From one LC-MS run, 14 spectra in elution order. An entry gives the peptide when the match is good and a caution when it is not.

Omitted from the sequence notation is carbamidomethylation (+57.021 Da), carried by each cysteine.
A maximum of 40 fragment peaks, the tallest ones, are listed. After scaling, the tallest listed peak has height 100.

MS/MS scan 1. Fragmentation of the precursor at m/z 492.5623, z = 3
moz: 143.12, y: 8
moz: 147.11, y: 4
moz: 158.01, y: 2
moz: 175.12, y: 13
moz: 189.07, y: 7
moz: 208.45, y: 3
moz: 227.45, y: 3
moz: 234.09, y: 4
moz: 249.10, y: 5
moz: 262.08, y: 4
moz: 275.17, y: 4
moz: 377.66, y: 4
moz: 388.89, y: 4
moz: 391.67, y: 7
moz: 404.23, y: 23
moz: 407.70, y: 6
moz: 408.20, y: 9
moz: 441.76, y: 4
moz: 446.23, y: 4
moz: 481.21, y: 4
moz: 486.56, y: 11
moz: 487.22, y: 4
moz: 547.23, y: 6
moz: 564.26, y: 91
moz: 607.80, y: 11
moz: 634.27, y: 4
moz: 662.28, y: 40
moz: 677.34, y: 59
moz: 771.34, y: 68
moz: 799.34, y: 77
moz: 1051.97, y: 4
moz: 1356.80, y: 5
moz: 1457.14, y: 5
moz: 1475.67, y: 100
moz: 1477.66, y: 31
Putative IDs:
1) CTK[+14.0157]EEHLCTQR (weak, 60%)
2) CTKEE[+14.0157]HLCTQR (very weak, 15%)
3) CTKE[+14.0157]EHLCTQR (very weak, 15%)
Localization is not certain.
Protein's organism: Homo sapiens
Neutral mass: 1474.665 Da
What each peak is, assuming the first:
precursor 1475.67
y4 564.26
b6 799.34
a6 771.34
y5 677.34
b5 662.28
y3 404.23
y1 175.12
y9 2+ 607.80
precursor-H2O 3+ 486.56
y4-NH3 547.23
y6 2+ 407.70
a2 234.09
b2 262.08

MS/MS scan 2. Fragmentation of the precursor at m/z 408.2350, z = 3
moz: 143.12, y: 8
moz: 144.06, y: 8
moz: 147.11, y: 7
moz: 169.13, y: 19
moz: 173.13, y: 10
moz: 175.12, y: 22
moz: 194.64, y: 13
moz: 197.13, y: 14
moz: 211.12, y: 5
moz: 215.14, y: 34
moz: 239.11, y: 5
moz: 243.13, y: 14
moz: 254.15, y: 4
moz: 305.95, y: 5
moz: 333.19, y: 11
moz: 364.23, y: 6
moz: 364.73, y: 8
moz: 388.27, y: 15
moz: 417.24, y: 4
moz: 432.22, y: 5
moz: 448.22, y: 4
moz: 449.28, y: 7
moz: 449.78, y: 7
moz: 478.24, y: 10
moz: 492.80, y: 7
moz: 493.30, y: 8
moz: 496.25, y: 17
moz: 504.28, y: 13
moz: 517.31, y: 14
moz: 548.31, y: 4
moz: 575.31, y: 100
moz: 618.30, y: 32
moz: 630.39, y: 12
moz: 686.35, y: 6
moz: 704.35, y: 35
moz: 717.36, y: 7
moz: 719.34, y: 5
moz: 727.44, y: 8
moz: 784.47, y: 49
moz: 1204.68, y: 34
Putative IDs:
1) HTSLGPLEAK[+14.0157]R (strong, 90%)
Chemical formula: C53H91N17O16
Explained intensity: 34%
Protein's organism: Homo sapiens
Neutral mass: 1221.683 Da
What each peak is:
y7 784.47
y1 175.12
b5 496.25
y3 388.27
y4 517.31
y3 2+ 194.64
y5 630.39
b5-H2O 478.24
y9 2+ isotope 493.30
y6 727.44
y8 2+ isotope 449.78
y8 2+ 449.28
y9 2+ 492.80
y6 2+ 364.23
b2 239.11
a2 211.12

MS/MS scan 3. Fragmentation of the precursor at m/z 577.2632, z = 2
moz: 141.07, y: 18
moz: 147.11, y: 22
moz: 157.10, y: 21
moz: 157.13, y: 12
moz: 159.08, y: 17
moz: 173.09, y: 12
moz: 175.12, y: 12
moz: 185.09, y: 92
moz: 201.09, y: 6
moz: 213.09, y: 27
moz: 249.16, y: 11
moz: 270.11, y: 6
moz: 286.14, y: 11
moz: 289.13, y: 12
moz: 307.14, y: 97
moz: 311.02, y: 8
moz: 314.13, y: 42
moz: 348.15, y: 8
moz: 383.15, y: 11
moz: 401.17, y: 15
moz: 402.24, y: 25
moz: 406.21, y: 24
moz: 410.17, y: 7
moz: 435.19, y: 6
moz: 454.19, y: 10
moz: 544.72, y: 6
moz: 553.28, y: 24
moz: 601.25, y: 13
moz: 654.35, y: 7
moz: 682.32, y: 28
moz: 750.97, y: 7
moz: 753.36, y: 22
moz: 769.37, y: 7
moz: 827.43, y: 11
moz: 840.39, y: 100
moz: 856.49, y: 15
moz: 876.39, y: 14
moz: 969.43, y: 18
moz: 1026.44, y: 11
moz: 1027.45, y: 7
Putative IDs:
1) [+26.0157]-TGESAEFVCK (strong, 90%)
Explained intensity: 77%
Protein's organism: Homo sapiens
Neutral mass: 1152.512 Da
What each peak is:
y7 840.39
y2 307.14
b2 185.09
b3 314.13
y5 682.32
y3 406.21
y4 553.28
y1 147.11
y6 753.36
a2 157.10
internal-SA-H2O 141.07
y8 969.43
internal-SA 159.08
b4 401.17
b6 601.25
internal-AE-CO 173.09
y2-H2O 289.13
a3 286.14
b4-H2O 383.15
b5-H2O 454.19
internal-AEF 348.15
internal-AE 201.09
internal-SAEF 435.19

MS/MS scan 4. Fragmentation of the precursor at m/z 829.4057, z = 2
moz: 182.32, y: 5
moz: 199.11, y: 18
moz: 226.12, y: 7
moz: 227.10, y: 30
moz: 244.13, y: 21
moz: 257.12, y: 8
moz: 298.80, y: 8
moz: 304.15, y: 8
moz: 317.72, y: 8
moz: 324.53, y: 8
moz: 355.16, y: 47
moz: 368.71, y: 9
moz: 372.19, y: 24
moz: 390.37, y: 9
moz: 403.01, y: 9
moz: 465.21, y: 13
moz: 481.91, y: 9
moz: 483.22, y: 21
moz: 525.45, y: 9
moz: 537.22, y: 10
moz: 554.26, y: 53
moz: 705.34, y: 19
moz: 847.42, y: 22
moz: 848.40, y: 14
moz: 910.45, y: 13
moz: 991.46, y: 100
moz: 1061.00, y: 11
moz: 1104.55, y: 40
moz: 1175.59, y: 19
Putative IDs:
1) [+26.0157]-EAQQALGSAAADATEAK (weak, 40%)
2) anything else (weak, 60%)
Neutral mass: 1656.797 Da
What each peak is:
y11 991.46
b5 554.26
b3 355.16
y12 1104.55
b2 227.10
y9 847.42
b4 483.22
y7 705.34
y13 1175.59
a2 199.11
b4-H2O 465.21
internal-QQ 257.12

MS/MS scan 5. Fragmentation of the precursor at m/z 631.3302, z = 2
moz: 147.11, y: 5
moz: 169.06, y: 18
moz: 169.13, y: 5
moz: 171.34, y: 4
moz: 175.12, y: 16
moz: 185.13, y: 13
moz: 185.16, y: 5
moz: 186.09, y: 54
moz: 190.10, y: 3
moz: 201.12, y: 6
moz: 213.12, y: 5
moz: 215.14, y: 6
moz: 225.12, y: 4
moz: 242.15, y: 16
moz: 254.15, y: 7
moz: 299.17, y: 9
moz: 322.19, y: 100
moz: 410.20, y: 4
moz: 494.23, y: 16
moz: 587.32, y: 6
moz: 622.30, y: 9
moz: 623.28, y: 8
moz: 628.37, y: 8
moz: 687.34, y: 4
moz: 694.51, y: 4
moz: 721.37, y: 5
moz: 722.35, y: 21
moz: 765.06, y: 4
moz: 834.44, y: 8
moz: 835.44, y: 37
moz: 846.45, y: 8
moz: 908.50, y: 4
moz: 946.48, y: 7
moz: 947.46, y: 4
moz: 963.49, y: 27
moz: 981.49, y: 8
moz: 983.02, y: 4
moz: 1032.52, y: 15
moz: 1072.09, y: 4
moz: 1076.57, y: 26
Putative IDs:
1) GQLQLVEGN[+0.9840]FR (very strong, 99%)
Chemical formula: C55H88N16O18
Explained intensity: 68%
Protein's organism: Homo sapiens
Neutral mass: 1260.646 Da
What each peak is:
y2 322.19
b2 186.09
y7 835.44
y8 963.49
y9 1076.57
y6 722.35
b2-NH3 169.06
y4 494.23
internal-QL 242.15
y1 175.12
b3 299.17
y5 623.28
b4-NH3 410.20

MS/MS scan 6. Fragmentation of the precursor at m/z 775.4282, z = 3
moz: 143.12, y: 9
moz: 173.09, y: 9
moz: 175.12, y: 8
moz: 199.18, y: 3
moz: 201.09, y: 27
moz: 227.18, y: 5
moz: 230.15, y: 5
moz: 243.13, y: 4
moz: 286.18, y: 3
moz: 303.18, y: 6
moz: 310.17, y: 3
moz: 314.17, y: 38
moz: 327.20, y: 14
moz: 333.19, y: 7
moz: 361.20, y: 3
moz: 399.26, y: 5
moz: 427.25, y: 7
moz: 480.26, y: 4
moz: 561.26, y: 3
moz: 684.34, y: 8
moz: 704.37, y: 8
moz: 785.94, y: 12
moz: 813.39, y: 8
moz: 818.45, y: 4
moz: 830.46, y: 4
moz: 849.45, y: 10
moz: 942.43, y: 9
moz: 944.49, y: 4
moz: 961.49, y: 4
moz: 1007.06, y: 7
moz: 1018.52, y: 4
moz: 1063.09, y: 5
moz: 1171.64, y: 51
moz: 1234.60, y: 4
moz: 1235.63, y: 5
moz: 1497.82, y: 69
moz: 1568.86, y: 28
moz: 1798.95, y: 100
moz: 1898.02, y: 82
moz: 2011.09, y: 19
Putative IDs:
1) AELLVTEAPSK[+14.0157]PITVTVEEQR (strong, 85%)
2) anything else (very weak, 15%)
Chemical formula: C102H174N26O35
Explained intensity: 82%
Protein's organism: Homo sapiens
Neutral mass: 2323.263 Da
What each peak is:
y16 1798.95
y17 1898.02
y13 1497.82
y10 1171.64
b3 314.17
y14 1568.86
b2 201.09
y18 2011.09
internal-PSK[+14.0157] 327.20
y15 2+ 849.45
a2 173.09
y1 175.12
b4 427.25
y2 303.18
internal-SK[+14.0157] 230.15
a4 399.26
internal-LL 227.18
internal-EL 243.13
y8 961.49
a3 286.18
y4 561.26
internal-LL-CO 199.18

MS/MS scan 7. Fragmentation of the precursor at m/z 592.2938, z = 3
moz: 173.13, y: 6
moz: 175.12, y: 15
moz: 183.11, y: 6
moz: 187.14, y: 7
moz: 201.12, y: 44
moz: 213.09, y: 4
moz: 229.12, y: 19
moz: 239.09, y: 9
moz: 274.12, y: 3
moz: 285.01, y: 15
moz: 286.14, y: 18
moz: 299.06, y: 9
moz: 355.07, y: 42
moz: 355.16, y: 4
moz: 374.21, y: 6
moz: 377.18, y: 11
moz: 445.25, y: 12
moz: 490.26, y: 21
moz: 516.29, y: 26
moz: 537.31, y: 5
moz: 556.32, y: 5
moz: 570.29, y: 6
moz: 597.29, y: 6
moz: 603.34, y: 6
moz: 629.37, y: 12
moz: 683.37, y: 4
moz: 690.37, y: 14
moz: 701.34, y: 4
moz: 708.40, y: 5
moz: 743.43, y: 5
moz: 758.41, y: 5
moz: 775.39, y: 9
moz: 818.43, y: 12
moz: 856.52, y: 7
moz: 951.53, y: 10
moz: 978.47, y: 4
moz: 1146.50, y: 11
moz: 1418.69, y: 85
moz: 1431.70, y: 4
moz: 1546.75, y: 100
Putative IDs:
1) DLGAPQAAAEAELAAAQR and a sodium ion in place of a proton (+21.982 Da), position not fixed by the fragments (strong, 90%)
Protein's organism: Homo sapiens
Neutral mass: 1773.860 Da
What each peak is:
y16 1546.75
y14 1418.69
a2 201.12
y5 516.29
b2 229.12
b3 286.14
y1 175.12
y6 629.37
y4 445.25
b12 1146.50
y3 374.21
y12 2+ 597.29
y7 758.41
y14-NH3 2+ 701.34

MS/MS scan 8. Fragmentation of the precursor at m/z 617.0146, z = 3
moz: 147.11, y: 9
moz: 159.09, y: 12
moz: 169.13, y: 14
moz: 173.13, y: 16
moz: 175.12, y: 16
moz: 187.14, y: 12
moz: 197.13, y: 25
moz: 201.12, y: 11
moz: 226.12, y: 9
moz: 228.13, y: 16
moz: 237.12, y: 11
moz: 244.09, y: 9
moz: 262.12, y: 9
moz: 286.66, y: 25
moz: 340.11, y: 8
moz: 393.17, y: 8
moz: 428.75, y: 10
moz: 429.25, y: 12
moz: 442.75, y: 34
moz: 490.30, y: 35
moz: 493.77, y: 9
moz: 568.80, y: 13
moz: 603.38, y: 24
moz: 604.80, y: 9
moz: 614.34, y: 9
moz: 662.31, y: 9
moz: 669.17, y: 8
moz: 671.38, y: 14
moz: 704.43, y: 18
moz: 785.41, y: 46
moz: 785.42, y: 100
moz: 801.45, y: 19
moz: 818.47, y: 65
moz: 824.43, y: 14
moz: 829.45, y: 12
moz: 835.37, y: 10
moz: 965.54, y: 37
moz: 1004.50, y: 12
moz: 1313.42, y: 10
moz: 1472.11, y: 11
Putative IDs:
1) RK[+14.0157]GTDVNVFNTILTTR (moderate, 70%)
2) RKGTD[+14.0157]VNVFNTILTTR (very weak, 10%)
3) R[+14.0157]KGTDVNVFNTILTTR (very weak, 5%)
Localization is not certain.
Protein's organism: Homo sapiens
Neutral mass: 1848.022 Da
What each peak is, assuming the first:
b7 785.42
y7 818.47
y8 965.54
y4 490.30
b8 2+ 442.75
b5 2+ 286.66
y5 603.38
y7-NH3 801.45
y6 704.43
y1 175.12
b6 671.38
b15-NH3 2+ 829.45
internal-FN 262.12

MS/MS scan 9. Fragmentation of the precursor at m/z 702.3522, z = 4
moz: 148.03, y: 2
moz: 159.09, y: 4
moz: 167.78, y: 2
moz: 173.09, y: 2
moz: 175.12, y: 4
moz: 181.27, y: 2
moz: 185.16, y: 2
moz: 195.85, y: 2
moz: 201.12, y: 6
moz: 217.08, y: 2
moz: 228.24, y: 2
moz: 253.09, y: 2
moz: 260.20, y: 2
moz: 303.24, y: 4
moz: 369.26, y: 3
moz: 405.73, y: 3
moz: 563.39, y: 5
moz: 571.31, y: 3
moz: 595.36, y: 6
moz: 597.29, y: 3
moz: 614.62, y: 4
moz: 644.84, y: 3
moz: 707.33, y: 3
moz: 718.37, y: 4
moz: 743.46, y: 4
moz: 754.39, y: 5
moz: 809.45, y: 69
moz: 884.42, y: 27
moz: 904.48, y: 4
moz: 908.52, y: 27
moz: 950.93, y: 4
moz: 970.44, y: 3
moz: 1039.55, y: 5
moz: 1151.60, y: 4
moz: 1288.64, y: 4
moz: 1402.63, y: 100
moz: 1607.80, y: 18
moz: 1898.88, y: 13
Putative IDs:
1) LVRPEVDVMCTAFHDNEETFLK[+28.0313]K (moderate, 75%)
2) LVRPEVDVMCTAFHDNEETFLKK[+28.0313] (very weak, 10%)
Localization is not certain.
Protein's organism: Homo sapiens
Neutral mass: 2805.380 Da
What each peak is, assuming the first:
b7 809.45
b8 908.52
y14 2+ 884.42
y13 1607.80
y15 1898.88
b5 595.36
b9 1039.55
y4 563.39
y2 303.24
y10 1288.64
y9 1151.60
y11 2+ 718.37
y10 2+ 644.84
b3 369.26
internal-HD 253.09
a2 185.16
internal-TA 173.09

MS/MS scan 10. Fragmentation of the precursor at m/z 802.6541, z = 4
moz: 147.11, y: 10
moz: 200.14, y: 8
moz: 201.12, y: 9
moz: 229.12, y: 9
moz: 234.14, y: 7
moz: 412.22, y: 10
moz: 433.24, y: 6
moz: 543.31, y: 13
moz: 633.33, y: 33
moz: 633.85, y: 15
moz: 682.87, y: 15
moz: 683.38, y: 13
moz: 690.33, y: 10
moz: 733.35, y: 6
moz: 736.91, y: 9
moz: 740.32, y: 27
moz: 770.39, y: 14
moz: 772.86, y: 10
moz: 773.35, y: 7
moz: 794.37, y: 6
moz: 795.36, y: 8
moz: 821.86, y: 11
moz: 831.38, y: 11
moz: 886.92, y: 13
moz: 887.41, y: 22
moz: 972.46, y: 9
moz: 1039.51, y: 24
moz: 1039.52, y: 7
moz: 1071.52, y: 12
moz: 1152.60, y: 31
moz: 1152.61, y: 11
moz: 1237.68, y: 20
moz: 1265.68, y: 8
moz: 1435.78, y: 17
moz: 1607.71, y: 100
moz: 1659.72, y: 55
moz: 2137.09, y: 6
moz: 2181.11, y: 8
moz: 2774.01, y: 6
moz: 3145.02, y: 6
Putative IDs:
1) AKDADLRPGDIIVAIN[+0.9840]GESAEGMLHAEAQSK (moderate, 80%)
2) anything else (very weak, 20%)
Neutral mass: 3206.587 Da
What each peak is:
y16 1659.72
b11 1152.60
y17 2+ isotope 887.41
a12 1237.68
b14 1435.78
b13 2+ 682.87
y7 770.39
y17 2+ 886.92
y10 1071.52
y16-NH3 2+ 821.86
y15 2+ 772.86
y1 147.11
b12 1265.68
b2 200.14
b10 1039.52
y2 234.14
b21 2137.09
y4 433.24

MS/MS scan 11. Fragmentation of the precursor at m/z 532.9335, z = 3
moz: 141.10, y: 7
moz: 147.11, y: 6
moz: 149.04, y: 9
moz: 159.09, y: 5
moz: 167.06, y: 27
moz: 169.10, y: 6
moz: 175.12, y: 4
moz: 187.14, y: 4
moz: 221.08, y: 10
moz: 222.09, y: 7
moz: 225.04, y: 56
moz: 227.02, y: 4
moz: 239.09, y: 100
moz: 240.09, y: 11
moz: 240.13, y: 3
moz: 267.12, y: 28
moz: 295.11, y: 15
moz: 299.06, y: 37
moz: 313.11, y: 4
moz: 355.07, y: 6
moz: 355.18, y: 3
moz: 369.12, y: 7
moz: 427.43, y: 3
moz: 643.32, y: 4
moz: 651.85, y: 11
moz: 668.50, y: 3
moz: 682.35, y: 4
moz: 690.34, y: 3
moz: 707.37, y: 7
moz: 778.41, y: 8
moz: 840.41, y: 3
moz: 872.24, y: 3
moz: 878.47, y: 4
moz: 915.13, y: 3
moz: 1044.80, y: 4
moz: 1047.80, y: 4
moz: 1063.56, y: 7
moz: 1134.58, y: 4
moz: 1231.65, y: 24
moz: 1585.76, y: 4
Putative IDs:
1) MYAPAWVAPEALQK with a sodium ion in place of a proton (+21.982 Da) (unlocalised) (strong, 90%)
Protein's organism: Homo sapiens
Neutral mass: 1595.779 Da
What each peak is:
a2 267.12
y11 1231.65
b2 295.11
y12 2+ 651.85
y7 778.41
y6 707.37
y9 1063.56
y1 147.11
immonium W 159.09
y10 1134.58
y6-NH3 690.34
internal-APA 240.13
internal-PAW 355.18

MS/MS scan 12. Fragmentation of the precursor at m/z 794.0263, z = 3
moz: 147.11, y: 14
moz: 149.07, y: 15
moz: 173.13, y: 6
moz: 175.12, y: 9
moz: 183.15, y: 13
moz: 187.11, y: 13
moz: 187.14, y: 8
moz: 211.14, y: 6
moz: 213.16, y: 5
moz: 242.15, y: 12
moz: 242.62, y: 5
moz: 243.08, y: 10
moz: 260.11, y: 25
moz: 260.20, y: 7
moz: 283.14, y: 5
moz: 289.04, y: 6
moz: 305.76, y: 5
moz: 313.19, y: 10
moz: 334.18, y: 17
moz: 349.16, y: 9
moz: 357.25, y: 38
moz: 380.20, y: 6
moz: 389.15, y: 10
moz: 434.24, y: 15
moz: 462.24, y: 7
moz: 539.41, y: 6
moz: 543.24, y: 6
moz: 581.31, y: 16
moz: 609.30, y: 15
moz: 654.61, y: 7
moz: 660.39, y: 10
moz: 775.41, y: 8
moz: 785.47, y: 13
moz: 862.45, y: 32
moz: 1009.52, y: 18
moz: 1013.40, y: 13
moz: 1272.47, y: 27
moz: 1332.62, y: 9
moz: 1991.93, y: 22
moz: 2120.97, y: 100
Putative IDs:
1) MQEAMTQEVSDVFSDTTTPIK and a sodium ion in place of a proton (+21.982 Da), position not fixed by the fragments (strong, 90%)
Protein's organism: Homo sapiens
Neutral mass: 2379.057 Da
What each peak is:
y19 2120.97
y3 357.25
y8 862.45
b11 1272.47
b2 260.11
y18 1991.93
y9 1009.52
internal-VFS 334.18
y1 147.11
internal-PI-CO 183.15
internal-VS 187.11
b2-NH3 243.08
b3 389.15
y6 660.39
y12 1332.62
y7 775.41
y2 260.20
internal-PI 211.14

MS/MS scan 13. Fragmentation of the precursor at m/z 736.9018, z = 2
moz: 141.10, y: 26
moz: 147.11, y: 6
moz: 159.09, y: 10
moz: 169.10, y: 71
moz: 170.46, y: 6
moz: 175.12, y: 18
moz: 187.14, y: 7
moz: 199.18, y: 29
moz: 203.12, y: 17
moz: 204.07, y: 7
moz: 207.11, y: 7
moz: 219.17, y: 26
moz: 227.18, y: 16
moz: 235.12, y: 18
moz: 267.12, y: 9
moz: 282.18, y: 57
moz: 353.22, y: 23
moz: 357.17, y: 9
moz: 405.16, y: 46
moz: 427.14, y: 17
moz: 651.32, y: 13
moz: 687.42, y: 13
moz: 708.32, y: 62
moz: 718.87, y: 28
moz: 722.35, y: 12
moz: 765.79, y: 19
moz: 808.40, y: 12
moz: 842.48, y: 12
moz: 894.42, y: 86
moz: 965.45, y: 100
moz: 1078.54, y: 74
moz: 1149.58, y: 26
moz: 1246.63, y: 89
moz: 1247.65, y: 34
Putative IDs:
1) LLPALASVPALPSDS with a sodium ion in place of a proton (+21.982 Da) (unlocalised) (strong, 90%)
Protein's organism: Homo sapiens
Neutral mass: 1471.789 Da
What each peak is:
y10 965.45
y13 1246.63
y9 894.42
y11 1078.54
internal-PA 169.10
y7 708.32
internal-LPA 282.18
a2 199.18
y12 1149.58
internal-PA-CO 141.10
internal-PALA 353.22
y4 427.14
b2 227.18

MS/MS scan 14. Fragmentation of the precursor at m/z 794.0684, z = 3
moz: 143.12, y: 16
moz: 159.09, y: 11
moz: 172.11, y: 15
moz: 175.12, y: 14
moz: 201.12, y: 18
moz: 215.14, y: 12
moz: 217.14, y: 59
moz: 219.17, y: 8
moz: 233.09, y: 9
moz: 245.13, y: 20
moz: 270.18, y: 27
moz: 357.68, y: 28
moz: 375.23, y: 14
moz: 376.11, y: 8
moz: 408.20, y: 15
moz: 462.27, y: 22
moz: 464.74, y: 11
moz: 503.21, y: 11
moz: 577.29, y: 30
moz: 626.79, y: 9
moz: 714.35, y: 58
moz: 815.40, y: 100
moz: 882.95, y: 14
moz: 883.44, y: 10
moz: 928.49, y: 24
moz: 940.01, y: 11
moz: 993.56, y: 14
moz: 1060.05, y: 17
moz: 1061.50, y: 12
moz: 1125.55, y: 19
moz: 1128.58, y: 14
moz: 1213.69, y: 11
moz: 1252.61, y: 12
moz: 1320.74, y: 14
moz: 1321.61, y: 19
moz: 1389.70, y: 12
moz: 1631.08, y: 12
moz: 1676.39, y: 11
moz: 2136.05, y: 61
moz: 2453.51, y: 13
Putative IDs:
1) MLEEIMK[+14.0157]YEASILTHDSSIR (moderate, 70%)
2) MLEEIMKYE[+14.0157]ASILTHDSSIR (very weak, 15%)
3) anything else (very weak, 15%)
Localization is not certain.
Protein's organism: Homo sapiens
Neutral mass: 2379.183 Da
What each peak is, assuming the first:
y7 815.40
y18 2136.05
a2 217.14
y6 714.35
y5 577.29
y6 2+ 357.68
y8 928.49
y4 462.27
b2 245.13
b11-H2O 1321.61
internal-SI 201.12
y7 2+ 408.20
y3 375.23
y10 1128.58
y1 175.12
y15 2+ 882.95
internal-LT 215.14
b10 1252.61
b4 503.21
y8 2+ 464.74
b10 2+ 626.79

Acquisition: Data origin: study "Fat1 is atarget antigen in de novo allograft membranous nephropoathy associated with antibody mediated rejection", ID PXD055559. The analysed material came from Homo sapiens. The study searched for the target antigen of PLA2R-negative de novo membranous nephropathy in kidney allografts by laser microdissection of glomeruli and mass spectrometry. Glomeruli from de novo membranous nephropathy cases with concurrent antibody-mediated rejection were analysed. The sample: material: kidney allograft glomeruli (laser-microdissected, FFPE). The proteins had been digested by trypsin. Acquisition was done on Q Exactive.